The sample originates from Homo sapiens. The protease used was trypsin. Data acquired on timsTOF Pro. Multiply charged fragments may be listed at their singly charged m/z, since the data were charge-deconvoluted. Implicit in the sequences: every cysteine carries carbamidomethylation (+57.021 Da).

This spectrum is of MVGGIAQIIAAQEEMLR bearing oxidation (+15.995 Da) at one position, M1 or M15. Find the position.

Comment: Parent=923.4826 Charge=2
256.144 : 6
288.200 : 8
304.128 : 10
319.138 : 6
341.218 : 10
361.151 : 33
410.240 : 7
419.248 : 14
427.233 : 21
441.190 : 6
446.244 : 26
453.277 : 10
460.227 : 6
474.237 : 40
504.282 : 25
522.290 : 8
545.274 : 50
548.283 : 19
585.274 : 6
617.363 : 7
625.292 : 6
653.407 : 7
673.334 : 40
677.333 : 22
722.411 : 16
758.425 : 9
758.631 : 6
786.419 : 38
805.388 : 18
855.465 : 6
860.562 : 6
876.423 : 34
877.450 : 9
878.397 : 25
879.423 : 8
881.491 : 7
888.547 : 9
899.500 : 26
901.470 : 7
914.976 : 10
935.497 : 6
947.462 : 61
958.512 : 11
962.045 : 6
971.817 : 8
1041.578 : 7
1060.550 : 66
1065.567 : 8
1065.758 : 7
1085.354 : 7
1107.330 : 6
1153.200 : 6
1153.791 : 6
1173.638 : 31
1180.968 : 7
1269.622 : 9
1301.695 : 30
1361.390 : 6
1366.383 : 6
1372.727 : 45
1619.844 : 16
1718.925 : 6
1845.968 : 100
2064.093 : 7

M1 accounts for b6 at 545.274, y8 at 947.462 and y9 at 1060.550, which M15 cannot do. The modified site is M1, giving M(ox)VGGIAQIIAAQEEMLR.

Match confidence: 0.99
Peak labels:
m/z 288.200: y2
m/z 304.128: b3
m/z 361.151: b4
m/z 410.240: b5-CH4SO
m/z 419.248: y3
m/z 446.244: a5
m/z 474.237: b5
m/z 545.274: b6
m/z 548.283: y4
m/z 673.334: b7
m/z 677.333: y5
m/z 758.425: a8
m/z 786.419: b8
m/z 805.388: y6
m/z 876.423: y7
m/z 881.491: b9-H2O
m/z 899.500: b9
m/z 914.976: prec-NH3 2+
m/z 947.462: y8
m/z 1041.578: b11
m/z 1060.550: y9
m/z 1173.638: y10
m/z 1301.695: y11
m/z 1372.727: y12
m/z 1845.968: prec